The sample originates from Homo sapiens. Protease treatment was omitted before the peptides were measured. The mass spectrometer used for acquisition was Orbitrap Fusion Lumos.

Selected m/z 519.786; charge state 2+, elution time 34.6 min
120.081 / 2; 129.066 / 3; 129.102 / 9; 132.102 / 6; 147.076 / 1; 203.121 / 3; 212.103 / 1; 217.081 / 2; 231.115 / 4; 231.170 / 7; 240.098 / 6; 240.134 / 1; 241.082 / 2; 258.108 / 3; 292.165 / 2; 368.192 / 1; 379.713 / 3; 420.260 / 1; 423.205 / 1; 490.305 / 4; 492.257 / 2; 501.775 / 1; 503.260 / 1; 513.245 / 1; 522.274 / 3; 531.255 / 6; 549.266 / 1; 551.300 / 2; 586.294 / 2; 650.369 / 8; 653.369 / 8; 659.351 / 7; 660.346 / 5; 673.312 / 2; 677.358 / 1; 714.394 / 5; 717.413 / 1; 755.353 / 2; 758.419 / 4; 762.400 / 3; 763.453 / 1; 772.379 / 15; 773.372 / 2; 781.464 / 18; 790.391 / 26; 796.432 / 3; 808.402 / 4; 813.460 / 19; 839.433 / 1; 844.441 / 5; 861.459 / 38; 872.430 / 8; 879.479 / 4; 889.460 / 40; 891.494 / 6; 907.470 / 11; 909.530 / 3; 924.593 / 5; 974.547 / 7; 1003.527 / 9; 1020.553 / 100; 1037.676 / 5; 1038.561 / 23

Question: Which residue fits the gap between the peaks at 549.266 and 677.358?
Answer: The observed gap, 128.092, agrees with the residue mass of lysine (K), 128.095.

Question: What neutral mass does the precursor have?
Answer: A neutral mass of 1037.557 Da follows from (m/z − 1.00728) × 2.

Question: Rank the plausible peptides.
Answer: EQKYKMVL, near certain

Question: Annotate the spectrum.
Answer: 132.10 y1 | 231.17 y2 | 490.31 y4 | 653.37 y5 | 781.46 y6 | 909.53 y7 | 258.11 b2 | 549.27 b4 | 677.36 b5 | 808.40 b6 | 907.47 b7 | 240.10 b2-H2O | 241.08 b2-NH3 | 368.19 b3-H2O | 531.26 b4-H2O | 659.35 b5-H2O | 790.39 b6-H2O | 889.46 b7-H2O | 879.48 a7 | 1038.56 prec | 420.26 KYK internal | 423.21 YKM internal | 522.27 YKMV internal | 551.30 KYKM internal

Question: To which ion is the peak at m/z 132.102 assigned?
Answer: m/z 132.102 is y1: the last residue (L), charge 1+.